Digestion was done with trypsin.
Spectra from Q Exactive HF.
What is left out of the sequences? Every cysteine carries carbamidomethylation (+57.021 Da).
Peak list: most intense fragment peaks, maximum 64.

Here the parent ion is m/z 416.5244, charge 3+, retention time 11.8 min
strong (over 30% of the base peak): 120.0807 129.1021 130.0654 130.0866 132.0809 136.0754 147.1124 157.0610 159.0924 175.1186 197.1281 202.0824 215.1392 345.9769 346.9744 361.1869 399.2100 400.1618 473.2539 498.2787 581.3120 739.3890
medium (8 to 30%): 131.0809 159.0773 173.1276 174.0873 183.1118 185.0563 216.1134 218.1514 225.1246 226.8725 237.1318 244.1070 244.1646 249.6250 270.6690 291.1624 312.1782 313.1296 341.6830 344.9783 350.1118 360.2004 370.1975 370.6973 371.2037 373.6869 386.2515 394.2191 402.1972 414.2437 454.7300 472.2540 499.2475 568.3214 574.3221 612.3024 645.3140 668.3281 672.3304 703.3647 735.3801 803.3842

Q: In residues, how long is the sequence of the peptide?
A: Length: 11 residues.

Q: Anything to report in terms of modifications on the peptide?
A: Yes, modified as follows: oxidation on M7.

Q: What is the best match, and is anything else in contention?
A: SNGWGTM[Oxidation]VSHR
Chance of being right: 99%

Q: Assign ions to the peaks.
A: 159.0924 = W immonium; 174.0873 = a2; 175.1186 = y1; 185.0563 = b2-NH3; 202.0824 = b2; 312.1782 = y2; 341.6830 = y6-CH4SO++; 370.1975 = y7-CH4SO++; 373.6869 = y6++; 399.2100 = y3; 402.1972 = y7++; 498.2787 = y4; 581.3120 = y5-CH4SO; 645.3140 = y5; 739.3890 = y7-CH4SO; 803.3842 = y7